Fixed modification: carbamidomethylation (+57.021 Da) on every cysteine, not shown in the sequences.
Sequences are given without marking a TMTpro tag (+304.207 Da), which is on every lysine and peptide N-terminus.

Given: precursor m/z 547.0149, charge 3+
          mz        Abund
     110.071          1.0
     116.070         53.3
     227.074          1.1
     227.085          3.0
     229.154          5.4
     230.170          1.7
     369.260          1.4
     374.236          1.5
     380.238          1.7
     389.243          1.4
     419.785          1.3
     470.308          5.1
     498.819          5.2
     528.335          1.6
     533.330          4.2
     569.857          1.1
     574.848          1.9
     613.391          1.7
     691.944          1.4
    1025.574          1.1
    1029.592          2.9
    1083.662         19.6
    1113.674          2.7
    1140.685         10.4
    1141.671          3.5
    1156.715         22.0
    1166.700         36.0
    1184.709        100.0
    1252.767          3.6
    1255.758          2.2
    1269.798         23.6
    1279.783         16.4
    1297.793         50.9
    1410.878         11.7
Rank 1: KTTGSTILLP - 99%
Bond coverage: 9 of 9 | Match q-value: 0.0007 | Order taken from the database: none
Identified fragments: y1 at 116.070 | y2 at 229.154 | b1++ at 369.260 | b2++ at 419.785 | b3++ at 470.308 | b4++ at 498.819 | b5 at 1083.662 | b6 at 1184.709 | b7 at 1297.793 | b8 at 1410.878 | b5-H2O++ at 533.330 | b6-H2O at 1166.700 | b7-H2O at 1279.783 | a6 at 1156.715 | a7 at 1269.798

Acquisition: Enzyme used for proteolysis: trypsin. Acquisition was done on Orbitrap Exploris 480. Multiply charged fragments may be listed at their singly charged m/z, since the data were charge-deconvoluted.